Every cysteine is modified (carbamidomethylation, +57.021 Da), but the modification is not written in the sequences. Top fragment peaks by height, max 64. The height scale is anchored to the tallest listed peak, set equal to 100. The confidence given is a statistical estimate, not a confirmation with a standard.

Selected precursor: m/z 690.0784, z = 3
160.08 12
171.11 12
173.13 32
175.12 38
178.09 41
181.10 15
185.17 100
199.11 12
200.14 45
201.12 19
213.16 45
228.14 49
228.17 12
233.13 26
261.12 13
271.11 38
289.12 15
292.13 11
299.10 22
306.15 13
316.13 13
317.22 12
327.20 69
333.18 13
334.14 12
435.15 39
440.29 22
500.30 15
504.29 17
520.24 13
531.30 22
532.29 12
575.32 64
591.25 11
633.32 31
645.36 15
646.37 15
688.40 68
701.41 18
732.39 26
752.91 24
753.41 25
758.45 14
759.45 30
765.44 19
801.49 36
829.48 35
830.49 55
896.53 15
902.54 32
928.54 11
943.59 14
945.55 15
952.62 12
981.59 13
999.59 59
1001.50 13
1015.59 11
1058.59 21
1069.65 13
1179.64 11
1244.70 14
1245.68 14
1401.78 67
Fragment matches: y1 = 175.12, y5 = 575.32, y6 = 688.40, y7 = 801.49, y8 = 902.54, y9 = 999.59, y9++ = 500.30, y13 = 1401.78, y14++ = 765.44, y17++ = 928.54, b2 = 213.16, b3 = 327.20, b4 = 440.29, b10 = 1069.65, a2 = 185.17, int. PT-CO = 171.11, int. VT-CO = 173.13, int. PT-H2O = 181.10, int. PT = 199.11, int. NL-CO = 200.14, int. VT = 201.12, int. NL = 228.14, int. VK = 228.17, int. GTF = 306.15
Peptide call: LVNLVKPGTFPTLLAEVTR [0.99]
Modified residues: none
Calculated monoisotopic mass: 2067.2092 Da
Share of listed intensity explained: 52%
Bond coverage: 11 of 18
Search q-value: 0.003
Specificity: one end was not made by the enzyme

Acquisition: Organism: Bombyx mori. The sample: material: whole animal; time: pupa, day 3 post-pupation; stage: pupa. The peptides come from proteins digested with trypsin. These are HCD spectra acquired on Orbitrap Exploris 480.